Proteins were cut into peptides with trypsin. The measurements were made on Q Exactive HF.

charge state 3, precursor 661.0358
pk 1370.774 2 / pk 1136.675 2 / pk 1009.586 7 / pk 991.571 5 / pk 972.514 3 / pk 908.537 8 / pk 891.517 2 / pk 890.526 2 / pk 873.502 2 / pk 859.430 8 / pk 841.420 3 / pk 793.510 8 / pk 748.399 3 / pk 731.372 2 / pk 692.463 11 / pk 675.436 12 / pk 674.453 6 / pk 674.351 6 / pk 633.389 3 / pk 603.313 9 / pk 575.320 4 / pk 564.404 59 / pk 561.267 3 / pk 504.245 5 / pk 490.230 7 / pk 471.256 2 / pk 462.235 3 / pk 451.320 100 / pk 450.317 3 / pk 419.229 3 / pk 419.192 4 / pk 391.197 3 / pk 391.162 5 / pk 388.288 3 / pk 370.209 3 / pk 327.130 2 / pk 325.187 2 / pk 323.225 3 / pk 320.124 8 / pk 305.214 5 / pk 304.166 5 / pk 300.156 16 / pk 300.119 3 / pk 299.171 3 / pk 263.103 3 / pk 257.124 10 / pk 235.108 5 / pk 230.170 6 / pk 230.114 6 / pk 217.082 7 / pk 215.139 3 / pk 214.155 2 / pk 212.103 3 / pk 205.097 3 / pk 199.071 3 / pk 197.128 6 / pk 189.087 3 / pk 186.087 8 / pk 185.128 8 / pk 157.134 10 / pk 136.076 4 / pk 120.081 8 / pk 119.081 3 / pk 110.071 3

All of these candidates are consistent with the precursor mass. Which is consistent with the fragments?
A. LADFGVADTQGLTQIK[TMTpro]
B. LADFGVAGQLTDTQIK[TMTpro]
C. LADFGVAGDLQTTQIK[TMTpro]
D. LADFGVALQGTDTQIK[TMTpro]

B
A count of matched b and y ions gives 9 for A, 14 for B, 10 for C and 12 for D.

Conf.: 99%
Peak identities: {"451.32": "y1", "564.40": "y2", "692.46": "y3", "793.51": "y4", "908.54": "y5", "1009.59": "y6", "185.13": "b2", "300.16": "b3", "504.25": "b5", "603.31": "b6", "674.35": "b7", "731.37": "b8", "859.43": "b9", "972.51": "b10", "674.45": "y3-18", "675.44": "y3-17", "890.53": "y5-18", "891.52": "y5-17", "991.57": "y6-18", "841.42": "b9-18", "157.13": "a2", "575.32": "a6", "186.09": "int(GQ)", "189.09": "int(TD-28)", "197.13": "int(LT-18)", "199.07": "int(TD-18)", "205.10": "int(FG)", "212.10": "int(TQ-18)", "215.14": "int(LT)", "217.08": "int(TD)", "230.11": "int(TQ)", "235.11": "int(DF-28)", "257.12": "int(AGQ)", "263.10": "int(DF)", "299.17": "int(GQL)", "304.17": "int(FGV)", "320.12": "int(DFG)", "370.21": "int(AGQL)", "391.16": "int(ADFG)", "419.19": "int(DFGV)", "120.08": "imm F", "305.21": "whole tag"}